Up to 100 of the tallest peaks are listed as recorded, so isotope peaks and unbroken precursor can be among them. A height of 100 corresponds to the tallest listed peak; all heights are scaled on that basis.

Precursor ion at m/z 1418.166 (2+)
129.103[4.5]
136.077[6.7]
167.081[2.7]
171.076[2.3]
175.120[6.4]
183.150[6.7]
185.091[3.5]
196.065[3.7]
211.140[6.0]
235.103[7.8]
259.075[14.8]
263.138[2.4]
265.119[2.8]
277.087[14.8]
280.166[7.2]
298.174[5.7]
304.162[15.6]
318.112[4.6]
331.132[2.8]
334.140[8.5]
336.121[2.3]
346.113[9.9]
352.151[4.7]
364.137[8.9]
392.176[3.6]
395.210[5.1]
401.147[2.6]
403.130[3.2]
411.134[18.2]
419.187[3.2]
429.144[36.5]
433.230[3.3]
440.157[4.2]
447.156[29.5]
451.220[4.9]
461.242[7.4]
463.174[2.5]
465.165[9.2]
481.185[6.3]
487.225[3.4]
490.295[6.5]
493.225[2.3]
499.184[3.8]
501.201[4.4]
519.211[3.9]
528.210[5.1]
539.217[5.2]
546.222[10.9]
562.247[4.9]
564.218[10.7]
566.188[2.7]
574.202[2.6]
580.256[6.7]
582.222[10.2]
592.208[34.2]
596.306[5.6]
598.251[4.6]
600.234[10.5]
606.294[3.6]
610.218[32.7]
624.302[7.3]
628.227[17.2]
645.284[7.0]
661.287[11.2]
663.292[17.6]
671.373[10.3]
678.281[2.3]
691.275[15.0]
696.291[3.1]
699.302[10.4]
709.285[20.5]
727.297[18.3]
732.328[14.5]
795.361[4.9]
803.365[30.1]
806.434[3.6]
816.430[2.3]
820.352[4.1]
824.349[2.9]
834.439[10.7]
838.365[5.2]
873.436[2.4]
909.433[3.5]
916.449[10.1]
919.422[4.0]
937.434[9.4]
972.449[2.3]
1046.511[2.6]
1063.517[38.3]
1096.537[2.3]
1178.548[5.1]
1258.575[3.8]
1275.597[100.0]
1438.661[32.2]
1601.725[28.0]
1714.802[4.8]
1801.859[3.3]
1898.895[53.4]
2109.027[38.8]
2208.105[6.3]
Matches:
1. EM[+15.9949]STYVPLPSIYYPDFIAANQDER, confident, 99%
Matched intensity: 66% | Cleavages seen: 19 of 23 | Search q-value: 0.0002 | Residues whose order the peaks leave open: E1-M2, S3-T4, P9-S10, N20-Q21
Explained peaks: y1+ (175.120) | y2+ (304.162) | y3+ (419.187) | y5+ (661.287) | y6+ (732.328) | y7+ (803.365) | y8+ (916.449) | y9+ (1063.517) | y10+ (1178.548) | y11+ (1275.597) | y12+ (1438.661) | y13+ (1601.725) | y14+ (1714.802) | y16+ (1898.895) | y18+ (2109.027) | y19+ (2208.105) | b2+ (277.087) | b4+ (465.165) | b5+ (628.227) | b6+ (727.297) | b7+ (824.349) | b8+ (937.434) | y11-NH3+ (1258.575) | y18-NH3++ (1046.511) | b2-H2O+ (259.075) | b4-H2O+ (447.156) | b5-H2O+ (610.218) | b6-H2O+ (709.285) | b8-CH4SO+ (873.436) | b8-H2O+ (919.422) | a3+ (336.121) | a5+ (600.234) | a6+ (699.302) | a8+ (909.433) | PS-H2O internal (167.081) | PS internal (185.091) | YV internal (263.138) | TY internal (265.119) | LPS-H2O internal (280.166) | LPS internal (298.174) | STY-H2O internal (334.140) | STY internal (352.151) | STYV internal (451.220) | TYVP internal (461.242) | M[+15.9949]STY internal (499.184) | YYPD internal (539.217) | PSIYY internal (624.302) | PLPSIY internal (671.373) | Imm-Y (136.077)

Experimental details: Digestion was done with trypsin.